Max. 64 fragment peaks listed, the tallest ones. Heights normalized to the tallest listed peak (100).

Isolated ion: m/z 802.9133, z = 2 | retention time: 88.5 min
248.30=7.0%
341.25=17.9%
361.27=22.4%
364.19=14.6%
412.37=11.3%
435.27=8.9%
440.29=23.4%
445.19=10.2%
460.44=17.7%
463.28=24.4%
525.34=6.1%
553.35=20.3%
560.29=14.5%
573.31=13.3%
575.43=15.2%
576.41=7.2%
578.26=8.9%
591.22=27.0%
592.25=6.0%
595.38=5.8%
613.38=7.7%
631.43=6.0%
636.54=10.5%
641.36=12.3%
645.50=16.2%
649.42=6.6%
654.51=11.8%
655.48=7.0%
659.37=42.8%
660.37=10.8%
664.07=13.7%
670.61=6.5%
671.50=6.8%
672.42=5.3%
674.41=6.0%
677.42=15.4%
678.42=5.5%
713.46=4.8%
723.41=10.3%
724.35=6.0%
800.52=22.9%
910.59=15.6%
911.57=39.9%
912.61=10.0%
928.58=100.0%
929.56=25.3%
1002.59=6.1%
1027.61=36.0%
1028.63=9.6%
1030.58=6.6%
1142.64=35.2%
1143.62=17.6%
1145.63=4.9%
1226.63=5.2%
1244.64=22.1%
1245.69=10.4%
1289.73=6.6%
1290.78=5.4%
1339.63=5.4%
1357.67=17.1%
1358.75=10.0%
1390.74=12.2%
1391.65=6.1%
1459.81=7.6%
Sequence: TITM(ox)DVQPQDVITK
How sure: firm
Mods: oxidation on M4
Formula: C68H117N17O25S
Theoretical neutral mass: 1603.8127 Da
Intensity explained: 72%
Cleavages seen: 10 of 13
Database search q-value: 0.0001
Source protein: Band 7 domain-containing protein (B9G79_07685, A0A1Z3N7P0)
Precursor neutral mass: 1603.812 Da
Interpreted peaks: 248.30 y2 | 361.27 y3 | 435.27 a4 | 445.19 b4-H2O | 460.44 y4 | 463.28 b4 | 560.29 b5-H2O | 575.43 y5 | 576.41 y5 isotope | 578.26 b5 | 636.54 y11-H2O++ | 645.50 y11++ | 649.42 a6 | 659.37 b6-H2O | 660.37 b6-H2O isotope | 677.42 b6 | 678.42 b6 isotope | 800.52 y7 | 910.59 y8-H2O | 911.57 y8-NH3 | 912.61 y8-NH3 isotope | 928.58 y8 | 929.56 y8 isotope | 1002.59 a9 | 1027.61 y9 | 1028.63 y9 isotope | 1030.58 b9 | 1142.64 y10 | 1143.62 y10 isotope | 1145.63 b10 | 1226.63 b11-H2O | 1244.64 b11 | 1245.69 b11 isotope | 1289.73 y11 | 1290.78 y11 isotope | 1339.63 b12-H2O | 1357.67 b12 | 1358.75 b12 isotope | 1390.74 y12 | 1391.65 y12 isotope

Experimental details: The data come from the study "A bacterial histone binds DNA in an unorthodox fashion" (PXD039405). Sample details: organism: Bdellovibrio bacteriovorus; material: cells; extract: sucrose gradient top fraction (soluble cytosolic proteins); method: LTQ Orbitrap Velos, CID, 120 min stepped gradient. The protein sample was treated with trypsin for digestion. Fragmentation | CID. Fragment tolerance: 0.5 m/z.